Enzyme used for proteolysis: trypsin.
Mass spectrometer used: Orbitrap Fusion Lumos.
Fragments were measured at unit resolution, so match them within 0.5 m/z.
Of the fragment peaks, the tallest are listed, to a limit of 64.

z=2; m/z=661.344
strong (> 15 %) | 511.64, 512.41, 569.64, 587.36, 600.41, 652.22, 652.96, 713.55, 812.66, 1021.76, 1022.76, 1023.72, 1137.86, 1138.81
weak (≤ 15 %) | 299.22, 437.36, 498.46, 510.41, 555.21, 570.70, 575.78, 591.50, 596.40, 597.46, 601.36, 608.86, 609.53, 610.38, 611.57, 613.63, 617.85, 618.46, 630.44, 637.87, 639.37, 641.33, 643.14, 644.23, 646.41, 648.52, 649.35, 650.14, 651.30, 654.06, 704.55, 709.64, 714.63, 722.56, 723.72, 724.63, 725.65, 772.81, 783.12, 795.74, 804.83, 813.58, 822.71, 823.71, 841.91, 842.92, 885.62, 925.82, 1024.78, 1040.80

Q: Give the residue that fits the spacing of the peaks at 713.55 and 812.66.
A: They sit 99.11 apart, and that matches valine (V) (residue mass 99.07).

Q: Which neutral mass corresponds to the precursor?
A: Result 1320.673 Da; calc: (m/z − 1.00728) × 2.

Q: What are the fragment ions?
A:
y3+: 437.36
y4+: 600.41
y5+: 713.55
y6+: 812.66
y7+: 925.82
y8+: 1040.80
y9+: 1137.86
y9++: 569.64
y10++: 617.85
b5+: 510.41
b6+: 609.53
b7+: 722.56
b8+: 885.62
b6-H2O+: 591.50
b7-H2O+: 704.55
y4+ isotope: 601.36
b6+ isotope: 610.38
y5+ isotope: 714.63
b7+ isotope: 723.72
y6+ isotope: 813.58
y9+ isotope: 1138.81

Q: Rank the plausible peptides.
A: SPPDIVLYFDR (0.98)